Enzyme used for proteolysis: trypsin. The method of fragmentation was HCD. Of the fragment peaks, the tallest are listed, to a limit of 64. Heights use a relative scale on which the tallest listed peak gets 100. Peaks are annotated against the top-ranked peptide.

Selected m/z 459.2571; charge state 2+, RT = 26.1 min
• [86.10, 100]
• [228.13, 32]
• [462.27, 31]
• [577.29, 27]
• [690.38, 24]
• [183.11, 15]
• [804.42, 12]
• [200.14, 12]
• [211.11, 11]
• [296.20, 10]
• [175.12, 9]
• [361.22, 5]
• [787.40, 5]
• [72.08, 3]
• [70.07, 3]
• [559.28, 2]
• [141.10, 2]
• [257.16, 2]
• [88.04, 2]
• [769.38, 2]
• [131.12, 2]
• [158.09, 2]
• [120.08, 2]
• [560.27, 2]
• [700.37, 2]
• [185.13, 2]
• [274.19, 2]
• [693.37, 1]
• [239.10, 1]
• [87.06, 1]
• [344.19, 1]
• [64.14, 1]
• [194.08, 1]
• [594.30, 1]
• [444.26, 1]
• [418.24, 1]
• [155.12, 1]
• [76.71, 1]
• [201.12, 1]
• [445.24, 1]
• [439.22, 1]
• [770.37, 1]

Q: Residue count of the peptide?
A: The peptide has 8 residues.

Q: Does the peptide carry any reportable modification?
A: No modification to report.

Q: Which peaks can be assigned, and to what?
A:
* 175.12 = y1
* 274.19 = y2
* 361.22 = y3
* 462.27 = y4
* 577.29 = y5
* 690.38 = y6
* 804.42 = y7
* 228.13 = b2
* 158.09 = y1-NH3
* 257.16 = y2-NH3
* 344.19 = y3-NH3
* 444.26 = y4-H2O
* 445.24 = y4-NH3
* 559.28 = y5-H2O
* 560.27 = y5-NH3
* 787.40 = y7-NH3
* 211.11 = b2-NH3
* 439.22 = b4-NH3
* 200.14 = a2
* 72.08 = immonium V
* 86.10 = immonium L/I
* 87.06 = immonium N
* 88.04 = immonium D

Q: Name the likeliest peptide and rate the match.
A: LNIDTSVR [high]

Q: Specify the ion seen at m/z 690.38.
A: m/z 690.38 is y6: the last 6 residues (IDTSVR), charge 1+.